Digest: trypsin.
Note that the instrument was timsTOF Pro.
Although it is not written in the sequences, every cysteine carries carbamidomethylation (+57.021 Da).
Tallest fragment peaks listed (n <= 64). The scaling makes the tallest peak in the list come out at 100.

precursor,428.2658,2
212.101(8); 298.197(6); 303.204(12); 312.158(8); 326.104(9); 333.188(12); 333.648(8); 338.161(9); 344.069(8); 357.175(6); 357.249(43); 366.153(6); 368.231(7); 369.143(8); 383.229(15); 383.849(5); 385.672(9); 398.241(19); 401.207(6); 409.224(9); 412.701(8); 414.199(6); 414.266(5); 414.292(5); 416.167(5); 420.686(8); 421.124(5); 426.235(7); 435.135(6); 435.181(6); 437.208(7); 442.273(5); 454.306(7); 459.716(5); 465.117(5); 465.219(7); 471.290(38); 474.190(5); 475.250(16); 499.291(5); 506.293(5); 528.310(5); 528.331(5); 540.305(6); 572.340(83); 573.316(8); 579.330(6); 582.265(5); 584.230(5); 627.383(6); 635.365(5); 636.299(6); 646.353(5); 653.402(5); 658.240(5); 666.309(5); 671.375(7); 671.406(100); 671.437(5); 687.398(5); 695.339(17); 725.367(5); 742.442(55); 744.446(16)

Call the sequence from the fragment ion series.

The precursor's neutral mass is 854.517 Da, given m/z 428.2658 and charge 2+.

y ions in order from the C-terminus, measured from water plus a proton (19.018):
y 357.249: +338.231 = an unresolved gap
y 414.266: +57.017 = G
y 471.290: +57.024 = G
y 572.340: +101.050 = T
y 671.406: +99.066 = V
y 742.442: +71.036 = A
From the last y ion up to MH+: 113.08 = L/I

Starting from a proton (1.007), the b series reads from the N-terminus:
b 442.273: +441.266 = an unresolved gap
b 499.291: +57.018 = G
From the last b ion up to MH+ less water: 338.22 = an unresolved gap

These steps get as far as LAVTGG(338.231 Da), leaving the gaps open. Each L may be isoleucine.

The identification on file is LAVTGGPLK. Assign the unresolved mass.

PLK weighs 338.232, for the gap of 338.231.
The whole peptide comes to 854.523 Da, against 854.517 measured.

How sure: confident
Peak annotations: y7 671.406, y6 572.340, y8 742.442, y3 357.249, y5 471.290, GGP internal 212.101, y4 414.266, b5 442.273, b6 499.291, y7-H2O 653.402